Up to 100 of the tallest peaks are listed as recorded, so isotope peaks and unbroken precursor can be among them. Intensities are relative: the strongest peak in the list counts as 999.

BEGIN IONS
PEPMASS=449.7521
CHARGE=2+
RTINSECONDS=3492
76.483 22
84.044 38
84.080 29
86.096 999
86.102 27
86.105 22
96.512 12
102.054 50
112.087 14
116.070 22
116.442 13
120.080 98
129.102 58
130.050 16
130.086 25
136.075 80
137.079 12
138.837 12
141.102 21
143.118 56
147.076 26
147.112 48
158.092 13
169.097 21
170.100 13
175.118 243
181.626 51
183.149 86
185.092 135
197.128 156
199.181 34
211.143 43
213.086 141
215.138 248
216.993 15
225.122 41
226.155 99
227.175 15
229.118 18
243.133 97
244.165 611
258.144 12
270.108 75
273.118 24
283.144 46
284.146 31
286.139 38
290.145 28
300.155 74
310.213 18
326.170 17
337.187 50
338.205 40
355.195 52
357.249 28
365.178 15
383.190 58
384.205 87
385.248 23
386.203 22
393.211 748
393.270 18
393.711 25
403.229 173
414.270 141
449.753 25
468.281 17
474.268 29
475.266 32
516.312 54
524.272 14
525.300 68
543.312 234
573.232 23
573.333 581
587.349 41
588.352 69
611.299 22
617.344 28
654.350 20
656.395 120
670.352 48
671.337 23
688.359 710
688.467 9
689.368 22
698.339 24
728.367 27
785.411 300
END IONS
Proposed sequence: LPDGLLDR
Reliability: 99%
Molecular formula: C39H67N11O13
Calculated mass: 897.4920 Da
Precursor neutral mass: 897.490 Da
Specificity: one end was not made by the enzyme
Stretches of unproven order: none
Fragment assignments:
86.096	L/I immonium
112.087	R-NH3 immonium
158.092	y1-NH3+
175.118	y1+
183.149	a2+
185.092	int PD-CO
199.181	int LL-CO
211.143	b2+
213.086	int PD
227.175	int LL
229.118	int LD
270.108	int PDG
273.118	y2-NH3+
286.139	int DGL
290.145	y2+
326.170	b3+
355.195	a4+
365.178	b4-H2O+
383.190	b4+
384.205	y7-H2O++
386.203	y3-NH3+
393.211	y7++
393.711	y7++ isotope
403.229	y3+
449.753	parent++
516.312	y4+
573.333	y5+
611.299	int PDGLLD
670.352	y6-H2O+
671.337	y6-NH3+
688.359	y6+
689.368	y6+ isotope
785.411	y7+

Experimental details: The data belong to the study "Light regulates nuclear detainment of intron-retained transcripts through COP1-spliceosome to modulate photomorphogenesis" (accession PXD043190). Source organism: Arabidopsis thaliana. Sample conditions: genotype: DCS2 overexpression (YFP tag); treatment: immunoprecipitation bait DCS2 (YFP tag). Protein cleavage by trypsin. Instrument and fragmentation method: Orbitrap Fusion, HCD.